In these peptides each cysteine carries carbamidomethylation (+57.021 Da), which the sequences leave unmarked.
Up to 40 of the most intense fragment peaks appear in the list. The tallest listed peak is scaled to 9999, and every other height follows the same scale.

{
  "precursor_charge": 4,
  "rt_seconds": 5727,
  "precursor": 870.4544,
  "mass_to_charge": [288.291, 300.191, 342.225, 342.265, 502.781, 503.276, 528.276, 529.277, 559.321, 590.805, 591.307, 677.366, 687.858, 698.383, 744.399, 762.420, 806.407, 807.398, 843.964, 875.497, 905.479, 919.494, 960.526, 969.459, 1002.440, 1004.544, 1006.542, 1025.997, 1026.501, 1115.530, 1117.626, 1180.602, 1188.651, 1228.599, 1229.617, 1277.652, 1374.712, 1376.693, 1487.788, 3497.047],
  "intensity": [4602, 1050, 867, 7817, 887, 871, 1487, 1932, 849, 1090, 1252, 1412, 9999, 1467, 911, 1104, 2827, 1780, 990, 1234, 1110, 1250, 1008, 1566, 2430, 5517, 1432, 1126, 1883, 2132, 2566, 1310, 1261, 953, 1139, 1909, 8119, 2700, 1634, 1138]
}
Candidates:
1. VVPHESLLELAEEDMTVVLPPHSFSSFDLLK | highly likely, 90%
Elemental formula: C159H248N36O49S | Monoisotopic mass: 3477.7742 Da | Precursor mass error: +4.1 ppm | Matched intensity: 52% | Bonds covered: 9 of 30 | Stretches of unproven order: V1-L7, E12-V18, H22-K31
Assigned peaks: y10 1180.602 | y10(2+) 590.805 | y11 1277.652 | y12 1374.712 | y12(2+) 687.858 | y13 1487.788 | y13(2+) 744.399 | b7 762.420 | b8 875.497 | b9 1004.544 | b9(2+) 502.781 | b10 1117.626 | b10(2+) 559.321 | b11 1188.651 | y9-NH3 1026.501 | y22-NH3(2+) 1229.617 | int TVV 300.191 | int PHESLL 677.366 | y10(2+) isotope 591.307

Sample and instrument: Sample details: organism: Arabidopsis thaliana; strain: Columbia; material: submerged culture medium; genotype: wild type; medium: B5 liquid medium with 1% sucrose; extract: Lys-C/trypsin digest. The protease here was trypsin. Data were collected with HCD fragmentation on Q Exactive.